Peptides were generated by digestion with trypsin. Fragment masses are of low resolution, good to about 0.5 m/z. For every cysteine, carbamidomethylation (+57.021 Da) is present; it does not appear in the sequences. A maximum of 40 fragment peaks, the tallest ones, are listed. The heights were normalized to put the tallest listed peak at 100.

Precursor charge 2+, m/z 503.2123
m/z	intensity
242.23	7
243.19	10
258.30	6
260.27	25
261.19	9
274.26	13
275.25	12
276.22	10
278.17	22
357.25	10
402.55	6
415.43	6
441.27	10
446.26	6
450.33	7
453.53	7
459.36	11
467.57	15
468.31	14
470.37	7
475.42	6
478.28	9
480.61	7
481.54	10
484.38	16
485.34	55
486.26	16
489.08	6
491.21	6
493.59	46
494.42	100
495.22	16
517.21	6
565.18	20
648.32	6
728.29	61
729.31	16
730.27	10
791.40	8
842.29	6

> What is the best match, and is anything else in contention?
YNYSSDEK (99%)

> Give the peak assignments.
{"y_2-H2O": 258.30, "b_2-H2O": 260.27, "y_2": 276.22, "b_2": 278.17, "b_3": 441.27, "y_4": 478.28, "p-H2O^2": 494.42, "y_5": 565.18, "y_6": 728.29, "y_6 M+1": 729.31, "b_7-NH3": 842.29}

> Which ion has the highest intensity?
m/z 494.42, ion p-H2O^2, the whole peptide after loss of water.

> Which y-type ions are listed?
y2, y4, y5 and y6.